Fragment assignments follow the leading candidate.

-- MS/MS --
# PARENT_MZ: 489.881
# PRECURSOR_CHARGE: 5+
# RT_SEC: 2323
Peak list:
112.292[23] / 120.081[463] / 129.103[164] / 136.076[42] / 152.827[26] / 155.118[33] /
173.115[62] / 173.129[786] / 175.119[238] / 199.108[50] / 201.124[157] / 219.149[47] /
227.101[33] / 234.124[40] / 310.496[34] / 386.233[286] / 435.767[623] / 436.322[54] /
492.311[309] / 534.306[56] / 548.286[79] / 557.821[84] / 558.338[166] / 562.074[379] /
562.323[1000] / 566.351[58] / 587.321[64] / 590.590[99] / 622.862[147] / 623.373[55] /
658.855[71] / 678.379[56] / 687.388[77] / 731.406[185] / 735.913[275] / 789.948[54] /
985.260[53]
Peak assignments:
175.119: y1
558.338: y5
386.233: y7^2+
435.767: y8^2+
492.311: y9^2+
622.862: y11^2+
687.388: y12^2+
735.913: y13^2+
201.124: b2
678.379: y12-H2O^2+
173.129: a2
548.286: int(IYRD)
120.081: immonium F
136.076: immonium Y
Peptide candidates:
* SLIYRDVKPENFLVGRPGTKR: probable, 90%
PTMs: none | Chemical formula: C110H181N33O30 | Share of listed intensity explained: 58% | Backbone bonds with an ion: 9 of 20 | Taxon: Homo sapiens | Precursor neutral mass: 2444.369 Da

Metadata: Organism(s): Homo sapiens. Digestion: trypsin. Fragmentation technique: HCD.